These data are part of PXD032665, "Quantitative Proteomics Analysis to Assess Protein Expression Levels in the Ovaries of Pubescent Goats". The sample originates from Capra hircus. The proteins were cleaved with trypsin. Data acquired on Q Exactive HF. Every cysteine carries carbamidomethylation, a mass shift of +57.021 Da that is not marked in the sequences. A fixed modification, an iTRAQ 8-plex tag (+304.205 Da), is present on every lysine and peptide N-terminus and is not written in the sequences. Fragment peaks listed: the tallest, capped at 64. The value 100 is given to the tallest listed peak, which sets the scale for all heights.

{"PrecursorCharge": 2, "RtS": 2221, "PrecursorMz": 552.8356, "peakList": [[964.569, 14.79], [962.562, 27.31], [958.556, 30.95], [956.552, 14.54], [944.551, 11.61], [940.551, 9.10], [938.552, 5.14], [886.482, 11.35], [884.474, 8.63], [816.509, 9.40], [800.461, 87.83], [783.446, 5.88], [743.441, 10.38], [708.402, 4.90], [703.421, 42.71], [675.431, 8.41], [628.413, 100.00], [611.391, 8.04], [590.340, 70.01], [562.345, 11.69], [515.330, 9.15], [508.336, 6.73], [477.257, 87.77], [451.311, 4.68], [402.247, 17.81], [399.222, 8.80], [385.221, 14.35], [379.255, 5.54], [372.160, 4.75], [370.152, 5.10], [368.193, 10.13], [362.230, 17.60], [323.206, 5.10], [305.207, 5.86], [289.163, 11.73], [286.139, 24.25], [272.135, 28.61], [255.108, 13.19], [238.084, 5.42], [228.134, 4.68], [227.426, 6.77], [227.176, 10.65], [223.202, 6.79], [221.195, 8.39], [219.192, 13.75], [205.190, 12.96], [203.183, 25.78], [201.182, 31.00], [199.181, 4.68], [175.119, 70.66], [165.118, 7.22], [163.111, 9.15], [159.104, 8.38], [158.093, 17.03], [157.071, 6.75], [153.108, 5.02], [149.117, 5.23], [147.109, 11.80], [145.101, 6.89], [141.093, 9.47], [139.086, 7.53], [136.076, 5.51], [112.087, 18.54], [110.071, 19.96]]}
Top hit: GDLLLNR [99%]
Calculated monoisotopic mass: 1103.6606 Da
Precursor mass error: -3.5 ppm
Intensity explained: 52%
Bond coverage: 6 of 6
From protein: 26S proteasome non-ATPase regulatory subunit 6 (PSMD6, A0A8C2XSX9)
Protein positions: 468-474
Protein's organism: Capra hircus
Neutral mass: 1103.657 Da
Order not shown by the fragments: none
Peak assignments: R-NH3 immonium = 112.087; y1-NH3 = 158.093; y1 = 175.119; int LL-CO = 199.181; int LL = 227.176; int LN = 228.134; y2-NH3 = 272.135; y2 = 289.163; b1 = 362.230; y3-NH3 = 385.221; y3 = 402.247; b2 = 477.257; y4 = 515.330; a3 = 562.345; b3 = 590.340; y5-NH3 = 611.391; y5 = 628.413; a4 = 675.431; b4 = 703.421; y6 = 743.441; b5 = 816.509